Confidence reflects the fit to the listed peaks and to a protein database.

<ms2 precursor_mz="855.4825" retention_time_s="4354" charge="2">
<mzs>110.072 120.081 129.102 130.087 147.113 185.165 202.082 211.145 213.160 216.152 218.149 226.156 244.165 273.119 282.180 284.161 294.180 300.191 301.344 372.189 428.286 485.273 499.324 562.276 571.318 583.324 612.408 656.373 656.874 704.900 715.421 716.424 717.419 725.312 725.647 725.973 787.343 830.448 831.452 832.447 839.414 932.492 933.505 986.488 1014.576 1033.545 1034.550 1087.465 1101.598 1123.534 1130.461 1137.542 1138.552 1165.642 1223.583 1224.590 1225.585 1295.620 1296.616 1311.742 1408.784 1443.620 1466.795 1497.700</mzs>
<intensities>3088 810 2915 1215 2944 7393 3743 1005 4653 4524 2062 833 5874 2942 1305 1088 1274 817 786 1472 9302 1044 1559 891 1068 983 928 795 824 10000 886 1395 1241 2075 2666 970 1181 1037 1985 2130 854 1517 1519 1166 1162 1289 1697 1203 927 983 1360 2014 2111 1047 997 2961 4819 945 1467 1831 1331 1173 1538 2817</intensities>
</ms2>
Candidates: {"TSLPPISPGRYSPIPK": "strong, 90%"}
Modified residues: none; Formula: C79H128N20O22; Calculated mass: 1708.9512 Da; Backbone bonds with an ion: 6 of 15; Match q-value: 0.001; Protein: Disks large homolog 2 (Dlg2, Q91XM9); Protein's organism: Mus musculus; Stretches of unproven order: T1-L3, P5-I6, P8-I14
Peaks accounted for: 704.90 is y13++ | 244.17 is y2+ | 147.11 is y1+ | 129.10 is y1-H2O+ | 832.45 is b9-H2O+ | 1311.74 is y12+ | 1466.80 is b14+ | 1408.78 is y13+ | 130.09 is y1-NH3+ | 1014.58 is y9+ | 284.16 is b3-H2O+ | 1101.60 is y10+ | 226.16 is y2-H2O+ | 656.87 is y12++ iso1 | 656.37 is y12++
Looks chimeric with: DRWNNTPMDEALHFGHHDVFK/3 at m/z 856.06, with 294.18 is y2+ | 787.34 is b6+ | 839.41 is y7+ | 986.49 is y8+ | 1123.53 is y9+ | 1130.46 is b9+

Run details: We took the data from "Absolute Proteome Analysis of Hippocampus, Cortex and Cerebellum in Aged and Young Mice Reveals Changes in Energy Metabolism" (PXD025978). Species: Mus musculus. Sample conditions: strain: C57BL/10J; extract: SDS lysate, MED FASP LysC and trypsin digest. Proteins were proteolysed with trypsin. Instrument used: Q Exactive HF. Fragmentation used: HCD.